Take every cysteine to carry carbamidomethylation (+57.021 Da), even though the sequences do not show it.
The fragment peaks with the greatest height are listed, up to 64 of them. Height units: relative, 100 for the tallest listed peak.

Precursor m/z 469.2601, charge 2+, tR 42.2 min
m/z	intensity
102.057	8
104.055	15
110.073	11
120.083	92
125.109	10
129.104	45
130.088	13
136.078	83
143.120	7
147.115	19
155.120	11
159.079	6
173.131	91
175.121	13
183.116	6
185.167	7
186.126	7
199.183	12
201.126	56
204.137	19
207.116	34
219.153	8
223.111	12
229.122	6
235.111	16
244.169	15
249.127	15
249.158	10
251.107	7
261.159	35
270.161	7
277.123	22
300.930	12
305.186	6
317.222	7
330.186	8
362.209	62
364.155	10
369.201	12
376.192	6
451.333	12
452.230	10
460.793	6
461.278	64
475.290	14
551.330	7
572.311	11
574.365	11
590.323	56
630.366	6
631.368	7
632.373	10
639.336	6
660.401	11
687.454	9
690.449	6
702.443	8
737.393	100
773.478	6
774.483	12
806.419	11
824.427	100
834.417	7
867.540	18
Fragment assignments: 147.115 -> y1 +K; 204.137 -> y2 +G; 261.159 -> y3 +G; 362.209 -> y4 +T; 461.278 -> y5 +V; 590.323 -> y6 +E; 737.393 -> y7 +F; 369.201 -> y7²⁺; 824.427 -> y8 +S; 201.126 -> b2 +LS; 129.104 -> y1-H2O; 130.088 -> y1-NH3; 186.126 -> y2-H2O; 572.311 -> y6-H2O; 806.419 -> y8-H2O; 183.116 -> b2-H2O; 330.186 -> b3-H2O; 173.131 -> a2; 159.079 -> internal TG; 207.116 -> internal SF-CO; 229.122 -> internal EV; 235.111 -> internal SF; 249.127 -> internal FE-CO; 277.123 -> internal FE; 364.155 -> internal SFE; 376.192 -> internal FEV; 102.057 -> imm E; 120.083 -> imm F
Possible sequences:
- LSFEVTGGK, 0.99
Chemical formula: C42H68N10O14 | Calculated monoisotopic mass: 936.4916 Da | Backbone bonds with an ion: 8 of 8 | Organism: Brochothrix thermosphacta
Likely interfering peptide: YSLVAVASK, 2+, precursor 469.28. Ions: 251.107 -> b2; 305.186 -> y3; 574.365 -> y6; 687.454 -> y7; 774.483 -> y8

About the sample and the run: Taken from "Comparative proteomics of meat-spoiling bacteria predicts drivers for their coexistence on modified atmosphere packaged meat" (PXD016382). Sample conditions: material: bacterial cells; medium: meat simulation medium; time: exponential growth phase. Digestion: trypsin. Setup: Q Exactive HF-X, HCD.